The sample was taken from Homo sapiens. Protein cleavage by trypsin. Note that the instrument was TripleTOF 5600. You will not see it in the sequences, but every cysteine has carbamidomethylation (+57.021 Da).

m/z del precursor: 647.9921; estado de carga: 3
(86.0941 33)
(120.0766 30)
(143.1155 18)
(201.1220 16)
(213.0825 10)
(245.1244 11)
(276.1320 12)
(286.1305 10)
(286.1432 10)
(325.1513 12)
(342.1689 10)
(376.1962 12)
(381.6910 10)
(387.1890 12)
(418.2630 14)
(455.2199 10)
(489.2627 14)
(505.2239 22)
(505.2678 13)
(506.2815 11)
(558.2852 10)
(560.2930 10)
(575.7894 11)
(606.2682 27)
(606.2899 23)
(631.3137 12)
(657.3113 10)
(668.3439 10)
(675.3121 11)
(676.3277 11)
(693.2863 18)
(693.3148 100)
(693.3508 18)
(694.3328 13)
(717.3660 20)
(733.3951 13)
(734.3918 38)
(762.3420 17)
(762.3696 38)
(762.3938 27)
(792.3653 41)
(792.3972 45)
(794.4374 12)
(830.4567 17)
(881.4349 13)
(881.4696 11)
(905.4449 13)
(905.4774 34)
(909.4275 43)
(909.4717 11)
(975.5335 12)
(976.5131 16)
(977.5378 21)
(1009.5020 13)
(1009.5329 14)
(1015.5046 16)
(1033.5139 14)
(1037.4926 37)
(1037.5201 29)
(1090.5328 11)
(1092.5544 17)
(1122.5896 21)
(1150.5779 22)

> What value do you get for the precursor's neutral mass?
First m/z − 1.00728, then × 3: 1940.954 Da.

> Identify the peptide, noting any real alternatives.
- RGQFCIFQLVSTESNR [99%]

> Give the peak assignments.
ion	m/z
y3	376.1962
y5	606.2899
y6	693.3148
y7	792.3972
y8	905.4774
y9	1033.5139
b4	489.2627
b5^2	325.1513
b6	762.3696
b6^2	381.6910
b7	909.4275
b7^2	455.2199
b8	1037.4926
b9	1150.5779
b9^2	575.7894
y6-H2O	675.3121
y9-H2O	1015.5046
y13-NH3^2	792.3653
a8	1009.5020
a9	1122.5896
internal QF	276.1320
immonium L/I	86.0941